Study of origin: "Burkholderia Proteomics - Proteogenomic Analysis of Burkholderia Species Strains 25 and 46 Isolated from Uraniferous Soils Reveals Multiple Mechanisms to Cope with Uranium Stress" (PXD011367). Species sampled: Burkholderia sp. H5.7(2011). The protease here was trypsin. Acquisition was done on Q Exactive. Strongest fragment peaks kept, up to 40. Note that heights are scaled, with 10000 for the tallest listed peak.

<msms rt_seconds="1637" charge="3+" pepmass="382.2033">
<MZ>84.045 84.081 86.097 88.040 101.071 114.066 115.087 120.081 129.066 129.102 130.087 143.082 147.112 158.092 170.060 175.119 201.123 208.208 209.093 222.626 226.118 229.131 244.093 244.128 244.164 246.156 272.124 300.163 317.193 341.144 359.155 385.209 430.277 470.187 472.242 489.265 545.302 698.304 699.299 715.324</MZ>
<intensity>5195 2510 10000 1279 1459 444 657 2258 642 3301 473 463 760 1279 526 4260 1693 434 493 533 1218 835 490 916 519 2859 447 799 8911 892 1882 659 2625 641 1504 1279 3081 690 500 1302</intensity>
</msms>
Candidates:
  DKDLQDLAAR	confident, 98%
Formula: C47H81N15O18; Precursor error: -0.3 ppm; Cleavages seen: 8 of 9; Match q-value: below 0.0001; Observed mass: 1143.588 Da; Order not shown by the fragments: D1-K2
Identified fragments:
84.045  imm(Q-NH3)
84.081  imm(K-NH3)
86.097  imm(L/I)
88.040  a(1)
101.071  imm(Q)
115.087  int(AA-CO)
143.082  int(AA)
158.092  y(1)-NH3
175.119  y(1)
226.118  b(2)-H2O
229.131  y(2)-NH3
244.093  int(QD)
244.128  b(2)
246.156  y(2)
300.163  y(3)-NH3
317.193  y(3)
341.144  b(3)-H2O
359.155  b(3)
385.209  y(7)-NH3^2
430.277  y(4)
472.242  b(4)
545.302  y(5)
698.304  b(6)-NH3
715.324  b(6)